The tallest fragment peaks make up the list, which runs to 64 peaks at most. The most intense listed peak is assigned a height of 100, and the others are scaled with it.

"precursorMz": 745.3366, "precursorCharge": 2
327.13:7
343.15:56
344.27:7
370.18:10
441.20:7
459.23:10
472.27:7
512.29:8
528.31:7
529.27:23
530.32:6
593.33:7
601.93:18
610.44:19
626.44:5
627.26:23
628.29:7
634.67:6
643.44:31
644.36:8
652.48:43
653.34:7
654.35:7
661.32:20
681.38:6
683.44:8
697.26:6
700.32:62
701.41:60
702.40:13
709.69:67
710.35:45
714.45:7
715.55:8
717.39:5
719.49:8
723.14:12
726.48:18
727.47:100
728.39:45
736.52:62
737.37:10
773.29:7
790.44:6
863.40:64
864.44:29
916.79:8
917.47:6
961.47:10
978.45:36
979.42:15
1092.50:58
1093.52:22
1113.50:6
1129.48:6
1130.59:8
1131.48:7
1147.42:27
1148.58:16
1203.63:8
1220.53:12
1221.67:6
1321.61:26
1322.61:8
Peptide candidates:
1) APTQNDYGNGEPAR, 99%
Mods: none
Monoisotopic mass: 1488.6593 Da
Mass error: -0.5 ppm
Share of listed intensity explained: 62%
Bonds covered: 11 of 13
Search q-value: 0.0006
Species: Butyrivibrio fibrisolvens
Neutral mass: 1488.659 Da
Residues whose order the peaks leave open: P12-R14
Annotation: 709.69 = y13++, 863.40 = y8+, 700.32 = y7+, 736.52 = parent-H2O++, 1092.50 = y10+, 343.15 = y3+, 652.48 = y12-H2O++, 978.45 = y9+, 643.44 = y6+, 864.44 = y8+ M+1, 1147.42 = b11+, 1321.61 = y12+, 529.27 = y5+, 627.26 = b6+, 1093.52 = y10+ M+1, 661.32 = y12++, 601.93 = y11-H2O++, 1148.58 = b11+ M+1, 979.42 = y9+ M+1, 1220.53 = y11+, 370.18 = a4+, 961.47 = b9+, 1322.61 = y12+ M+1, 644.36 = y6+ M+1, 472.27 = y4+, 773.29 = b7-NH3+, 628.29 = b6+ M+1, 1129.48 = b11-H2O+, 530.32 = y5+ M+1, 1221.67 = y11+ M+1, 790.44 = b7+

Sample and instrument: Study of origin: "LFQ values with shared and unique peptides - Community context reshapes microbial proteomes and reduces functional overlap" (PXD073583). Synthetic consortia of gut-derived bacteria were grown as single cultures, pairwise cultures and four-member communities in YCFA medium with wheat straw fiber or fructose as the carbon source. Proteomes of cell pellets and supernatants were profiled to test how community partners, versus carbon source, shape each species' protein abundance and functional overlap. Conditions of this sample: medium: YCFA medium. Protein digestion was performed with trypsin. Fragmentation technique: CID. Fragment m/z values are accurate only to about 0.5.